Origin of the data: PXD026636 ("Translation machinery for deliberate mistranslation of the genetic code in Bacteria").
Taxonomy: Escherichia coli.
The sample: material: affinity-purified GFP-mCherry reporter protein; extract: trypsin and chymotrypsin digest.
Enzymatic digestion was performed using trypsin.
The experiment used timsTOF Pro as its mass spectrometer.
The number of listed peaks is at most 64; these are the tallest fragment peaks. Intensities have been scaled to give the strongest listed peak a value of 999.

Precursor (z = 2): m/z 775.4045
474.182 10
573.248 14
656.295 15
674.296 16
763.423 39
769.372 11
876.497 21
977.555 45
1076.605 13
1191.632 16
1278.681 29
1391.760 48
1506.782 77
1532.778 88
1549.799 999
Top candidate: [Carbamyl]-DLSDVTLGQFAGKR
Match probability: 85%
Competing matches: none
Molecular formula: C66H108N20O23
Bonds covered: 7 of 13
Source protein: Thiol peroxidase (tpx, P0A864)
Stretches of unproven order: G8-R14
Fragment assignments: {"b4": 474.182, "b5": 573.248, "b6-H2O": 656.295, "b6": 674.296, "y7": 763.423, "b7-H2O": 769.372, "y8": 876.497, "y9": 977.555, "y10": 1076.605, "y11": 1191.632, "y12": 1278.681, "y13": 1391.760, "p": 1549.799}